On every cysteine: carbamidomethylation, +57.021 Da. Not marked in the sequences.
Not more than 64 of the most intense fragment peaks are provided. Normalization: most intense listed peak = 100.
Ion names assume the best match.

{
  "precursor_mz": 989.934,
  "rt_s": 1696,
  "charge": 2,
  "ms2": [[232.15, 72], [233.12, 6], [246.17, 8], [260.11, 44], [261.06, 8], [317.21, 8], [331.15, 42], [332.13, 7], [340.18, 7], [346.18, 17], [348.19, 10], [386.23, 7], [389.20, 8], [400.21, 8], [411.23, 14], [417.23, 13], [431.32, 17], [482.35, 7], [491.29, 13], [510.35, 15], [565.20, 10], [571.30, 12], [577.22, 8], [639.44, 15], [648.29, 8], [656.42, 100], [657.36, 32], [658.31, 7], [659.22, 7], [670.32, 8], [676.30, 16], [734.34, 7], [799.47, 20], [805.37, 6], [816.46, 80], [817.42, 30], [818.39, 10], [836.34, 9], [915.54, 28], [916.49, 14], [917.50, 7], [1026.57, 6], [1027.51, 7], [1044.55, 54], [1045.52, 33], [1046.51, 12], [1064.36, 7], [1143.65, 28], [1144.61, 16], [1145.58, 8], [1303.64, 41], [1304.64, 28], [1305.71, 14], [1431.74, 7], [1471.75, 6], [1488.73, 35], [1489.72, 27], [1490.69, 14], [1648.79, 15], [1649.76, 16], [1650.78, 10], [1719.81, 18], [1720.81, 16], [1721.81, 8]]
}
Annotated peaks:
246.17,y(2) +VK
317.21,y(3) +A
431.32,y(4) +N
656.42,y(6) +PQ
816.46,y(7) +C
915.54,y(8) +V
1044.55,y(9) +E
1143.65,y(10) +V
1303.64,y(11) +C
1431.74,y(12) +Q
1488.73,y(13) +G
1648.79,y(14) +C
1719.81,y(15) +A
260.11,b(2) +CV
331.15,b(3) +A
491.29,b(4) +C
676.30,b(6) +GQ
836.34,b(7) +C
1064.36,b(9) +VE
639.44,y(6)-NH3
799.47,y(7)-NH3
1026.57,y(9)-H2O
1027.51,y(9)-NH3
1471.75,y(13)-NH3
232.15,a(2)
648.29,a(6)
657.36,y(6) iso1
817.42,y(7) iso1
916.49,y(8) iso1
1045.52,y(9) iso1
1144.61,y(10) iso1
1304.64,y(11) iso1
1489.72,y(13) iso1
1649.76,y(14) iso1
1720.81,y(15) iso1
Peptide: CVACGQCVEVCPQNAVK
Certainty: very strong, 99%
Close rivals: none
Modified residues: only the fixed ones
Molecular formula: C78H131N25O27S4
Theoretical neutral mass: 1977.8529 Da
Share of listed intensity explained: 77%
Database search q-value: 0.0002
Precursor neutral mass: 1977.853 Da
Order not fixed by the main ion series: C1-V2, P12-Q13, V16-K17

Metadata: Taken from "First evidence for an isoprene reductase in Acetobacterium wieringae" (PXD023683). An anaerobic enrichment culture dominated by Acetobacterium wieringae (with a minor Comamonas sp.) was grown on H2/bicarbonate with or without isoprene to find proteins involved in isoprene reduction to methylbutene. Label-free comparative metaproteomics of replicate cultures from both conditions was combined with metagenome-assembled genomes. Sample conditions: organism: enrichment culture (Acetobacterium wieringae and Comamonas sp.); material: cells; medium: H2/bicarbonate minimal medium; treatment: isoprene; time: 10 days. Protein digestion was performed with trypsin. Instrument: Orbitrap Fusion Lumos (fragmentation by HCD). Fragment tolerance: 0.5 m/z.